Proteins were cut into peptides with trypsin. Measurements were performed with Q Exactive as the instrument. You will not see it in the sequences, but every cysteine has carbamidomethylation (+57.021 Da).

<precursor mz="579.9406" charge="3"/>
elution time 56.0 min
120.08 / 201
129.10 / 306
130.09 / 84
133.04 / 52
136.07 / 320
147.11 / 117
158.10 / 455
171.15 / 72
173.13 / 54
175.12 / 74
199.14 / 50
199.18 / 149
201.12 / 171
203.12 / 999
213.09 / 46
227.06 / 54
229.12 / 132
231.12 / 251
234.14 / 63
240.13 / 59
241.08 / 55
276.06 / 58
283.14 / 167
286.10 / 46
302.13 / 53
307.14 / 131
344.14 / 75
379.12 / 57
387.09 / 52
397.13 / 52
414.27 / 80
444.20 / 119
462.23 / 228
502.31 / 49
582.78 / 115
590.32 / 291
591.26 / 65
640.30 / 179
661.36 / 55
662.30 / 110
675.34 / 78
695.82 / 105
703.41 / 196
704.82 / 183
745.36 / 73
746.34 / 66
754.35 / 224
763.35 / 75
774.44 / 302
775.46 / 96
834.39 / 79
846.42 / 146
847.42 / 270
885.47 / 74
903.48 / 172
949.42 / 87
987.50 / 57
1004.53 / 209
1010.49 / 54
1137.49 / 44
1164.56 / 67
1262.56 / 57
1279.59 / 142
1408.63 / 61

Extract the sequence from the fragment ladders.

Precursor (3+) at m/z 579.9406: neutral mass 1736.800 Da.

y series, C-terminal residue first, counted from water plus a proton (19.018):
y1 147.11: +128.09 = K
y2 234.14: +87.03 = S
y4 462.23: +228.09 = a gap that fits M + P, or N + N (order open)
y5 590.32: +128.09 = K
y6 703.41: +113.09 = L/I
y7 774.44: +71.03 = A
y8 903.48: +129.04 = E
y9 1004.53: +101.05 = T
y10 1164.56: +160.03 = C(+57.02)
y11 1279.59: +115.03 = D
y12 1408.63: +129.04 = E
From the last y ion up to MH+: 329.18 = a gap of unknown composition

Reading, N- to C-terminus: [329.18]EDCTEALK[228.09]SK (unresolved stretches are given as masses). Mass does not tell L from I, so L stands for either.

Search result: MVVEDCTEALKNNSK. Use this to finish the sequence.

Gap 329.18 -> MVV (329.177)
Gap 228.09 -> NN (228.086)
Whole peptide: calculated 1736.807 Da, measured 1736.800.

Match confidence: confident, 99%
Annotated peaks:
a2 203.12
y1-H2O 129.10
y7 774.44
y5 590.32
b2 231.12
y4 462.23
y13(2+) 754.35
y9 1004.53
y6 703.41
y12(2+) 704.82
y11(2+) 640.30
y8 903.48
internal VE-CO 201.12
y11 1279.59
internal VE 229.12
y1 147.11
y10(2+) 582.78
b12(2+) 695.82
y1-NH3 130.09
internal VED 344.14
y8-H2O 885.47
internal VV-CO 171.15
y10 1164.56
y2 234.14
y12 1408.63
internal DC 276.06
y11-NH3 1262.56
y9-NH3 987.50
internal TEA 302.13
imm. C(cam) 133.04
internal VV 199.14